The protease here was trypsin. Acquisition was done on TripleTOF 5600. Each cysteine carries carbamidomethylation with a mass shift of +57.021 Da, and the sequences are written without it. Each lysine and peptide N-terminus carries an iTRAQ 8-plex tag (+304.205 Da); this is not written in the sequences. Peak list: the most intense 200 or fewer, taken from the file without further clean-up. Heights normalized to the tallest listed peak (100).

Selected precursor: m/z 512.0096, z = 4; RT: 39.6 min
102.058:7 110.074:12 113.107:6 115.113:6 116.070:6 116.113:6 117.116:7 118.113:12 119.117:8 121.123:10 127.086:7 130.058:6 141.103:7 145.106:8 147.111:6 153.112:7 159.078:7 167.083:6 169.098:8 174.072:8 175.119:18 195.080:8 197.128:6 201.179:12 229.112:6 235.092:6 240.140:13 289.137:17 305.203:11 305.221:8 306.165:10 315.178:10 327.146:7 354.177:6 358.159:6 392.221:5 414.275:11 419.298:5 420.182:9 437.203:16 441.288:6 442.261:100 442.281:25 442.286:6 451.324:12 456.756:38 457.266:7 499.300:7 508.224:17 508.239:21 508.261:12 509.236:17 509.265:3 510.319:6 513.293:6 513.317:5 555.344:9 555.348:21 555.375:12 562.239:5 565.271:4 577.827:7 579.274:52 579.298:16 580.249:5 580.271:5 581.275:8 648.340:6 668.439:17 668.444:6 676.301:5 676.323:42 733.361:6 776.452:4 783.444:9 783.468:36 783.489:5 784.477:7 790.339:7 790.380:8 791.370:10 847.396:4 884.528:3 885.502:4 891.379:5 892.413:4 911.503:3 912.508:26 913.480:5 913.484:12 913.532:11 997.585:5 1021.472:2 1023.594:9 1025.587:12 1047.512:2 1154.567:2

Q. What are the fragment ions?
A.
m/z 175.119: y1
m/z 306.165: y2
m/z 437.203: y3
m/z 508.239: y4
m/z 579.274: y5
m/z 676.323: y6
m/z 733.361: y7
m/z 790.380: y8
m/z 555.348: b2
m/z 668.439: b3
m/z 783.468: b4
m/z 912.508: b5
m/z 456.756: b5++
m/z 1025.587: b6
m/z 577.827: b7++
m/z 289.137: y2-NH3
m/z 562.239: y5-NH3
m/z 414.275: a1
m/z 358.159: int(LDE)
m/z 110.074: immonium H
m/z 113.107: reporter ion
m/z 115.113: reporter ion
m/z 116.113: reporter ion
m/z 117.116: reporter ion
m/z 118.113: reporter ion
m/z 119.117: reporter ion
m/z 784.477: b4 iso1

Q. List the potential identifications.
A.
1. HILDEIETGGPAAMMR, 99%

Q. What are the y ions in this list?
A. y1, y2, y3, y4, y5, y6, y7 and y8.